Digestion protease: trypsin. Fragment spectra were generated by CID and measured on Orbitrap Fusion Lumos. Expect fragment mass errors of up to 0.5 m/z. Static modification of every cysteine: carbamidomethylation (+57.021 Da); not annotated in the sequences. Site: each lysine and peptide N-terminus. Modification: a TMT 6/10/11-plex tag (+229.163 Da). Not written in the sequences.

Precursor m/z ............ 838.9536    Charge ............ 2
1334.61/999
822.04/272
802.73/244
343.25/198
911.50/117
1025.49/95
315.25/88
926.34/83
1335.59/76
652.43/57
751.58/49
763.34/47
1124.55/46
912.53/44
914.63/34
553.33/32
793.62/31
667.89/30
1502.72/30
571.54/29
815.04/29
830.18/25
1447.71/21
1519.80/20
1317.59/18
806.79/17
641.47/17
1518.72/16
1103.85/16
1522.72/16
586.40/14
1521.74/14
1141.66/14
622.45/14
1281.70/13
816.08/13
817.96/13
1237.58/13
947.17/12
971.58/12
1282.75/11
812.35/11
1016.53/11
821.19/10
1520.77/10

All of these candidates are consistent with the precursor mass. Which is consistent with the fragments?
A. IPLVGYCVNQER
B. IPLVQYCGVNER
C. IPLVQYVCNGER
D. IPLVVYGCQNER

Which one? D, IPLVVYGCQNER.

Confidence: firm
Explained peaks: 315.25 = a1, 343.25 = b1, 553.33 = b3, 652.43 = b4, 667.89 = y11 2+, 751.58 = b5, 763.34 = y6, 830.18 = precursor-H2O 2+, 914.63 = b6, 926.34 = y7, 971.58 = b7, 1025.49 = y8, 1124.55 = y9, 1334.61 = y11, 1335.59 = y11 M+1, 1502.72 = b11